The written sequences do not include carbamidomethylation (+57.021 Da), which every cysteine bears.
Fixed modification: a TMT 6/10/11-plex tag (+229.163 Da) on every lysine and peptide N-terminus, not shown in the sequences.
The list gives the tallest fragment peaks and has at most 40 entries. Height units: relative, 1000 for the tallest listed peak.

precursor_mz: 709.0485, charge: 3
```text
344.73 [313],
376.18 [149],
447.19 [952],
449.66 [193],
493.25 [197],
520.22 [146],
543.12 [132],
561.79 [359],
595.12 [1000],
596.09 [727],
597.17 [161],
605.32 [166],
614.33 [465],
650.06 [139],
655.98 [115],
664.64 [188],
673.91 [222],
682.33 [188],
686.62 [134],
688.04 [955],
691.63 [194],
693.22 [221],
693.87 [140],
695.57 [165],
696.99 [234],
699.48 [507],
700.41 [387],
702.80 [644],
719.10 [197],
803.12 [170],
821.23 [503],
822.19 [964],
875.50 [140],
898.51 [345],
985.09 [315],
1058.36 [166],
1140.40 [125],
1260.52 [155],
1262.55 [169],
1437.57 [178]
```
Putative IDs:
1. SVS(+79.97)SNVASVSPIPAGSK [35%]
2. SVSS(+79.97)NVASVSPIPAGSK [35%]
3. SVSSNVAS(+79.97)VSPIPAGSK [10%]
4. S(+79.97)VSSNVASVSPIPAGSK [5%]
The peaks do not settle the modification site.
Precursor neutral mass: 2124.124 Da
Identified fragments, taking the likeliest candidate:
```text
344.73 [313] "y5++",
376.18 [149] "y1",
447.19 [952] "unknown",
449.66 [193] "y7++",
493.25 [197] "y8++",
520.22 [146] "y3",
543.12 [132] "y9++",
561.79 [359] "b9-H2O++",
595.12 [1000] "unknown",
596.09 [727] "unknown",
597.17 [161] "unknown",
605.32 [166] "b10-H2O++",
614.33 [465] "b10++",
650.06 [139] "unknown",
655.98 [115] "unknown",
664.64 [188] "unknown",
673.91 [222] "unknown",
682.33 [188] "unknown",
686.62 [134] "unknown",
688.04 [955] "y5",
691.63 [194] "unknown",
693.22 [221] "unknown",
693.87 [140] "unknown",
695.57 [165] "unknown",
696.99 [234] "unknown",
699.48 [507] "unknown",
700.41 [387] "unknown",
702.80 [644] "precursor-H2O+++",
719.10 [197] "unknown",
803.12 [170] "b14++",
821.23 [503] "unknown",
822.19 [964] "unknown",
875.50 [140] "b16++",
898.51 [345] "y7",
985.09 [315] "y8",
1058.36 [166] "unknown",
1140.40 [125] "b9",
1260.52 [155] "unknown",
1262.55 [169] "unknown",
1437.57 [178] "b12"
```

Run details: In terms of species, the sample is from Mus musculus. Digestion of the proteins employed trypsin. Fragmentation technique: CID. Expect fragment mass errors of up to 0.5 m/z.